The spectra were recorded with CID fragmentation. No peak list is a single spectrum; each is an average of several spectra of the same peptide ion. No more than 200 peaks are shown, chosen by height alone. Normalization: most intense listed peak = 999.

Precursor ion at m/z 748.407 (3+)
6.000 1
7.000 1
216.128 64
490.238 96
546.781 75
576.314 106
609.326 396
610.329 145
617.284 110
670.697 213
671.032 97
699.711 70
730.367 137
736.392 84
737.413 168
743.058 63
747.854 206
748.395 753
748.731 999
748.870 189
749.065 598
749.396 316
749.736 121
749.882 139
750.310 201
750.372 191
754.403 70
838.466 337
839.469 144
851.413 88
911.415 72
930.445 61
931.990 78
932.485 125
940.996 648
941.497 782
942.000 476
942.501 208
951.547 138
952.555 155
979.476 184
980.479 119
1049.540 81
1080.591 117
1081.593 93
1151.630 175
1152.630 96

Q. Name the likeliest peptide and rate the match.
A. {"FSKPYIDQIAEITKPHVEK": "confident"}

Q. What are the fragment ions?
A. y5 609.33 | y6 737.41 | y7 838.47 | y8 951.55 | y9 1080.59 | y10 1151.63 | y10²⁺ 576.31 | y13²⁺ 754.40 | y16²⁺ 941.00 | b6 736.39 | b7 851.41 | b8 979.48 | b8²⁺ 490.24 | b9²⁺ 546.78 | y16-H2O²⁺ 931.99 | y16-NH3²⁺ 932.49 | precursor³⁺ 748.40 | internal SK 216.13 | internal PYIDQ 617.28 | internal PYIDQI 730.37 | y5 iso1 610.33 | precursor³⁺ iso1 748.73 | precursor³⁺ iso2 749.07 | precursor³⁺ iso3 749.40 | y7 iso1 839.47 | y16²⁺ iso1 941.50 | y16²⁺ iso2 942.00 | y16²⁺ iso3 942.50 | y8 iso1 952.56 | b8 iso1 980.48 | y9 iso1 1081.59 | y10 iso1 1152.63

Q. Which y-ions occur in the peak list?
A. y5, y6, y7, y8, y9, y10, y13 and y16.